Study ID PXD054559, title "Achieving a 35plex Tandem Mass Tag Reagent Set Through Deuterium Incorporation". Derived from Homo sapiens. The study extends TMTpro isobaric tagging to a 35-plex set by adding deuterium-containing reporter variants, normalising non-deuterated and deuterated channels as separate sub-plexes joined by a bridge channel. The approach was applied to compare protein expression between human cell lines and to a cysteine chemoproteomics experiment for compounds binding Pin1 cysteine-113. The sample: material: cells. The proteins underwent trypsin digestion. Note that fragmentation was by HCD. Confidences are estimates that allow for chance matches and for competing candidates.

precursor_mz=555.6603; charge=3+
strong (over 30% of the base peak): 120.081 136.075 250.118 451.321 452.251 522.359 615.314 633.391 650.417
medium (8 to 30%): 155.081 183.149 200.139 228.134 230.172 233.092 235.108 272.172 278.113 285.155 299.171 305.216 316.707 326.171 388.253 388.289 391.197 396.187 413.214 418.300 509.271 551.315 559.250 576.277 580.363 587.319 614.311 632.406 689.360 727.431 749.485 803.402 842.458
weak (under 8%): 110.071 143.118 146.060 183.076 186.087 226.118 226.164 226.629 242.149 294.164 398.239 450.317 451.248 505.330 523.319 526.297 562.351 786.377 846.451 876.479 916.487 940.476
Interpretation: NYIQGINLVQAK(tmtpro)
Match probability: 99%
Modifications: a TMTpro tag on K12; Elemental formula: C69[13C]7H126N18[15N]2O21; Backbone bonds with an ion: 9 of 11; Protein match: Large ribosomal subunit protein bL12m (MRPL12, P52815); Measured neutral mass: 1663.959 Da
Labelled peaks:
136.075	immonium Y
186.087	internal QG
200.139	internal IN-CO
226.164	y1++
228.134	internal IN
242.149	internal IQ
250.118	a2
278.113	b2
285.155	internal GIN
299.171	internal IQG
305.216	intact tag
391.197	b3
398.239	internal GINL
413.214	internal QGIN
451.321	y1
505.330	y2-NH3
522.359	y2
559.250	b5-NH3
576.277	b5
632.406	y3-H2O
633.391	y3-NH3
650.417	y3
689.360	b6
749.485	y4
786.377	b7-NH3
803.402	b7
916.487	b8